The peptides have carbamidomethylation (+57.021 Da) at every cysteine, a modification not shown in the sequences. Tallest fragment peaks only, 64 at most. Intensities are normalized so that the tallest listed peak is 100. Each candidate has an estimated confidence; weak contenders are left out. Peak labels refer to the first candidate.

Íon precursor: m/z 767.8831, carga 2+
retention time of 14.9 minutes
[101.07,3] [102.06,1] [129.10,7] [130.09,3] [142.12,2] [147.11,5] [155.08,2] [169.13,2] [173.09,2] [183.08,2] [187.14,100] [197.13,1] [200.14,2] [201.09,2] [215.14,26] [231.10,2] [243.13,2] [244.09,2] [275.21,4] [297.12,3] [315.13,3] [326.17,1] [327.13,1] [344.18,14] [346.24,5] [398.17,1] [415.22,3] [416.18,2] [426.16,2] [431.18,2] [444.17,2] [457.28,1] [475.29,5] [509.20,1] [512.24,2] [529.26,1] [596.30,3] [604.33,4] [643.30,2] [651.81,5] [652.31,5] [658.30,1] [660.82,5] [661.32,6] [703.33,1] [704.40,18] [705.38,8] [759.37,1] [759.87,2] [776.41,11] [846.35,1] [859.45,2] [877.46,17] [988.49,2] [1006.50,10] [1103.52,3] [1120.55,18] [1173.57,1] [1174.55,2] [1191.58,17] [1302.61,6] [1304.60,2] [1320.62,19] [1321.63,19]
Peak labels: y1+ (147.11), y2+ (275.21), y3+ (346.24), y4+ (475.29), y5+ (604.33), y6+ (705.38), y7+ (776.41), y8+ (877.46), y9+ (1006.50), y10+ (1120.55), y11+ (1191.58), y11++ (596.30), y12+ (1320.62), y12++ (660.82), b2+ (215.14), b3+ (344.18), b4+ (415.22), b5+ (529.26), b6+ (658.30), y1-H2O+ (129.10), y1-NH3+ (130.09), y4-H2O+ (457.28), y8-H2O+ (859.45), y9-H2O+ (988.49), y10-NH3+ (1103.52), y11-H2O+ (1173.57), y11-NH3+ (1174.55), y12-H2O+ (1302.61), y12-H2O++ (651.81), b2-H2O+ (197.13), b3-H2O+ (326.17), b5-NH3+ (512.24), a2+ (187.14), parent-NH3++ (759.37), int TA-H2O (155.08), int TA (173.09), int EA-H2O (183.08), int AK (200.14), int EA (201.09), int ET (231.10), int IE (243.13), int NE (244.09), int EAN-H2O (297.12), int EAN (315.13), int ANET (416.18), int ATEE (431.18), int EANE (444.17), E immonium (102.06), y12-H2O++ M+1 (652.31), y12++ M+1 (661.32), parent-NH3++ M+1 (759.87), y12+ M+1 (1321.63)
Best match: TIEANETATEEAKK (firm)
Molecular formula: C63H107N17O27
Theoretical neutral mass: 1533.7522 Da
Mass error: -0.4 ppm
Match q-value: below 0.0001
Neutral mass: 1533.752 Da

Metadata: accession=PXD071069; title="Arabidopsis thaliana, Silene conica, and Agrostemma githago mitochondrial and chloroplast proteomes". The sample: organism: Arabidopsis thaliana; strain: Col-0; material: purified chloroplasts from rosette leaves; time: about 9 weeks after sowing; medium: potting mix, short day (10 h light); extract: PreOmics iST lysis, S-trap tryptic digest. Proteolysis: trypsin. The mass spectrometer used was Q Exactive HF, with HCD as the fragmentation method.